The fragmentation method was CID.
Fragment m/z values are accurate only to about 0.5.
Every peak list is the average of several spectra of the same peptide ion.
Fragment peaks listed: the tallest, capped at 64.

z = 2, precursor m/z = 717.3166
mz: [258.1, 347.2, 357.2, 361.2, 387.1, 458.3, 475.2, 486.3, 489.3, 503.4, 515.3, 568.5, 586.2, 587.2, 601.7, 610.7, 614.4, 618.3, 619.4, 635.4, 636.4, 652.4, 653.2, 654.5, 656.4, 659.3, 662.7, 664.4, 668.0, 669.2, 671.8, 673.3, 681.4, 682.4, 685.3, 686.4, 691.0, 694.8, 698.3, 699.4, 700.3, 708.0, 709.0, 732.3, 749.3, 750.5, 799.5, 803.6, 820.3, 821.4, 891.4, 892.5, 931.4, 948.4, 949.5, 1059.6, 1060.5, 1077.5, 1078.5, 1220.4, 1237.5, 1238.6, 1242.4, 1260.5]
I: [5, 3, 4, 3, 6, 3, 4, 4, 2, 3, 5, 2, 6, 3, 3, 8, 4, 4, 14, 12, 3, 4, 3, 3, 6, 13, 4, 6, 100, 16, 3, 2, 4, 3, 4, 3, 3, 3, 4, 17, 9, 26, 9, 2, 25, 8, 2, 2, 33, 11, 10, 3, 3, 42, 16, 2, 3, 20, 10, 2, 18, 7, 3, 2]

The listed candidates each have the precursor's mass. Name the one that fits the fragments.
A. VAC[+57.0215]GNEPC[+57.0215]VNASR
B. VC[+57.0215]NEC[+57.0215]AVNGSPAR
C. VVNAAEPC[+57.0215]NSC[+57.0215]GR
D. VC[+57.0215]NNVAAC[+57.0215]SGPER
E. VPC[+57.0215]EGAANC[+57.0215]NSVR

Answer E: VPC[+57.0215]EGAANC[+57.0215]NSVR.

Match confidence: 99%
Peak labels: 357.2 is b3, 361.2 is y3, 475.2 is y4, 486.3 is b4, 515.3 is a5, 614.4 is b6, 618.3 is y5-NH3, 619.4 is y11^2, 635.4 is y5, 636.4 is y5 M+1, 668.0 is y12^2, 685.3 is b7, 732.3 is y6-NH3, 749.3 is y6, 820.3 is y7, 821.4 is y7 M+1, 891.4 is y8, 892.5 is y8 M+1, 948.4 is y9, 949.5 is y9 M+1, 1060.5 is y10-NH3, 1077.5 is y10, 1078.5 is y10 M+1, 1220.4 is y11-NH3, 1237.5 is y11, 1238.6 is y11 M+1, 1242.4 is b12-NH3